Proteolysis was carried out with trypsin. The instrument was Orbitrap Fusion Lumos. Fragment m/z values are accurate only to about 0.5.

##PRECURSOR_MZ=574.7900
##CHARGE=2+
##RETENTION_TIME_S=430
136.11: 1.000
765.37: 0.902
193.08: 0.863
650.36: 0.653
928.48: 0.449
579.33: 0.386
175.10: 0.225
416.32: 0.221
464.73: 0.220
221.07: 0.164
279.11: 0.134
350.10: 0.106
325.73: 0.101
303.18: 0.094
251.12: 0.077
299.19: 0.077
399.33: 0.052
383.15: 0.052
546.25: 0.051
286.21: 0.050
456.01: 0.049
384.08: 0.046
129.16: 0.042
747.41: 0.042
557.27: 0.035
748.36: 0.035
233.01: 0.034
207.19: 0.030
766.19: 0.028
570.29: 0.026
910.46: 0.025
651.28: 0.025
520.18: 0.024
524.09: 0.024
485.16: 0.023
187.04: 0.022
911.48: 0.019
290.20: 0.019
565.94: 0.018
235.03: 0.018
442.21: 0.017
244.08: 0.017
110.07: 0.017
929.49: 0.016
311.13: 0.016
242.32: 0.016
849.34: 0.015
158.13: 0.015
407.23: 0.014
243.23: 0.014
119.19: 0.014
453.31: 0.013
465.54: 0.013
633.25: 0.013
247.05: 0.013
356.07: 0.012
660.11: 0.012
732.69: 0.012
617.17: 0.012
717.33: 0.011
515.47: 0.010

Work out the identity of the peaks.
y1 = 175.10; y2 = 303.18; y3 = 416.32; y4 = 579.33; y5 = 650.36; y5 2+ = 325.73; y6 = 765.37; y6 2+ = 383.15; y7 = 928.48; y7 2+ = 464.73; y8 2+ = 546.25; b2 = 221.07; b5 = 570.29; y2-NH3 = 286.21; y3-NH3 = 399.33; y6-H2O = 747.41; y7-H2O = 910.46; a2 = 193.08; immonium Y = 136.11; y5 iso1 = 651.28; y6 iso1 = 766.19; y7 iso1 = 929.49

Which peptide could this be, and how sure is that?
1. GYYDAYLKR (99%)

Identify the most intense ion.
Peak m/z 136.11 -> immonium Y: the immonium ion of tyrosine.